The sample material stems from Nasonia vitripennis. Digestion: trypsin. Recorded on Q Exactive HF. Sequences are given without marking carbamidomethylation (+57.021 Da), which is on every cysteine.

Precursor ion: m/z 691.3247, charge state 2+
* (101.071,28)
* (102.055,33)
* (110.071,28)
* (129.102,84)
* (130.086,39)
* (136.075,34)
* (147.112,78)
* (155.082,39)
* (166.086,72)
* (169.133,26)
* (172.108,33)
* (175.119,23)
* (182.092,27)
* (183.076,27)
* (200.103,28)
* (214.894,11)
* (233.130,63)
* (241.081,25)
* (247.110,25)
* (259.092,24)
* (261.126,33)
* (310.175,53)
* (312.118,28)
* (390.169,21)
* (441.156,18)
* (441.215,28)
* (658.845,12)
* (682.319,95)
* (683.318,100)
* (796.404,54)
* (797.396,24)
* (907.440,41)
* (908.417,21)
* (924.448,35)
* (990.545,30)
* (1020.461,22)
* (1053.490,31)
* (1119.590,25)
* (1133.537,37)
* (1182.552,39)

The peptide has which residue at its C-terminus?
Residue: lysine (K).

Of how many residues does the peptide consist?
Residue count: 11.

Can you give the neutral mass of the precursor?
Subtract 1.00728 from the m/z and multiply the result by 2: 1380.635 Da.

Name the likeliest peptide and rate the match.
QAEEQLNQMYK, probability 99%

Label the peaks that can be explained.
y1 = 147.112 | y2 = 310.175 | y3 = 441.215 | y5 = 683.318 | y6 = 796.404 | y7 = 924.448 | y8 = 1053.490 | y9 = 1182.552 | b2 = 200.103 | y1-H2O = 129.102 | y1-NH3 = 130.086 | y7-NH3 = 907.440 | b2-H2O = 182.092 | b2-NH3 = 183.076 | b3-NH3 = 312.118 | b4-NH3 = 441.156 | a1 = 101.071 | a2 = 172.108 | prec-H2O++ = 682.319 | EE-H2O internal = 241.081 | EE internal = 259.092 | Imm-E = 102.055 | Imm-Y = 136.075